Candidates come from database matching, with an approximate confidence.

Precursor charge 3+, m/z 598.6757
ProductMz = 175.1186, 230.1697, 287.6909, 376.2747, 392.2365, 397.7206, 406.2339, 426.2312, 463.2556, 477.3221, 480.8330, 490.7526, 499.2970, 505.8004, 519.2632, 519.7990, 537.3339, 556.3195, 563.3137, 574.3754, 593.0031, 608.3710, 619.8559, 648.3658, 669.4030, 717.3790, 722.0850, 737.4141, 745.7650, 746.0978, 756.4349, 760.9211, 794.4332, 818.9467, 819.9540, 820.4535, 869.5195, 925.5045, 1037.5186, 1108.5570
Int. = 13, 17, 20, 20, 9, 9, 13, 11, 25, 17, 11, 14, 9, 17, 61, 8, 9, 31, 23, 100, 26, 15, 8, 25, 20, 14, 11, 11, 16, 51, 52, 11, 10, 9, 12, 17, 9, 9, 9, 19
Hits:
1. [TMT6plex]-RPAQENISLGPQVR (99%)
Mods: a TMT 6/10/11-plex tag on the N-terminus | Elemental formula: C74[13C]4H133N24[15N]O23 | Mass error: -3.2 ppm | Protein match: 40S ribosomal protein S14-like protein (CTHT_0071230, G0SFL1) | Location: 8-21 | Protein's organism: Chaetomium thermophilum | Observed mass: 1793.005 Da | Specificity: one end was not made by the enzyme | Order not shown by the fragments: R1-E5, P11-Q12
Ion assignments:
175.1186 → y1
230.1697 → whole tag
397.7206 → b5-NH3++
406.2339 → b5++
463.2556 → b6++
499.2970 → y4
519.7990 → b7++
537.3339 → b3-NH3
556.3195 → y5
563.3137 → b8++
593.0031 → prec-NH3+++
619.8559 → b9++
648.3658 → b10++
669.4030 → y6
756.4349 → y7
760.9211 → b12++
794.4332 → b5-NH3
869.5195 → y8
925.5045 → b6

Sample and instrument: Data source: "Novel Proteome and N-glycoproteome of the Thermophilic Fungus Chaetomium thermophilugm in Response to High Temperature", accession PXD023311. The sample was taken from Thermochaetoides thermophila. Sample conditions: strain: CGMCC 3.17990; material: mycelium; medium: CCM medium; time: 3 days growth; temperature: 30, 50 and 55 °C mixed in one TMT set; fraction: 14. Proteolytic enzyme: trypsin. Spectra were recorded on Q Exactive Plus using HCD fragmentation.